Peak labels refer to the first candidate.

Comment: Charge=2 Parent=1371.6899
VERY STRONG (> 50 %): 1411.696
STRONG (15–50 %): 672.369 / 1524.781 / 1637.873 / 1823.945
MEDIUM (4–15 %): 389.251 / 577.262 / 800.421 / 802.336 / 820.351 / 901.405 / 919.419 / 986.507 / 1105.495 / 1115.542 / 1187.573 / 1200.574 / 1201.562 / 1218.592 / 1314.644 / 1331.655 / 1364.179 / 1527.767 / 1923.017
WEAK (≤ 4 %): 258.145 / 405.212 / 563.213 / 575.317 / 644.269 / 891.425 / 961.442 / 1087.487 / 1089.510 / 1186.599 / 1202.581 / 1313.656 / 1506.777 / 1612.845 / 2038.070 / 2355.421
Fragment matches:
258.145 → b2
389.251 → y3
405.212 → b3
575.317 → y5
577.262 → b5
672.369 → y6
800.421 → y7
802.336 → b7-H2O
820.351 → b7
891.425 → a8
901.405 → b8-H2O
919.419 → b8
986.507 → y8
1087.487 → b9-H2O
1105.495 → b9
1115.542 → y9
1186.599 → y10
1200.574 → b10-H2O
1201.562 → b10-NH3
1218.592 → b10
1313.656 → b11-H2O
1314.644 → y11
1331.655 → b11
1411.696 → y12
1506.777 → y13-H2O
1524.781 → y13
1637.873 → y14
1823.945 → y15
1923.017 → y16
Ranking: {"EKFGDQDVWILPQAEWQPGETLR": "high"}
PTMs: none | Elemental formula: C125H184N32O38 | Calculated mass: 2741.3449 Da | Share of listed intensity explained: 91% | Backbone bonds with an ion: 16 of 22 | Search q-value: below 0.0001 | Order taken from the database: E1-K2, G4-D5, Q6-D7, G19-E20, T21-R23

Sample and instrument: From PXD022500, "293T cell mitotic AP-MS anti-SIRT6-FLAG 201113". Origin (species): Homo sapiens. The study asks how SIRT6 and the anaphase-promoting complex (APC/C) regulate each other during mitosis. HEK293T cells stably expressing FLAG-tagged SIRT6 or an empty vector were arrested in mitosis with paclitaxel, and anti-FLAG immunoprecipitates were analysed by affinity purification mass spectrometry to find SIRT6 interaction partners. Sample details: strain: HEK293T; material: cells; treatment: paclitaxel (mitotic arrest); time: mitosis; medium: DMEM with 10% fetal bovine serum; extract: anti-FLAG immunoprecipitation, in-gel digest. The sample was digested using trypsin. The spectra come from Q Exactive HF, and fragmentation was by HCD.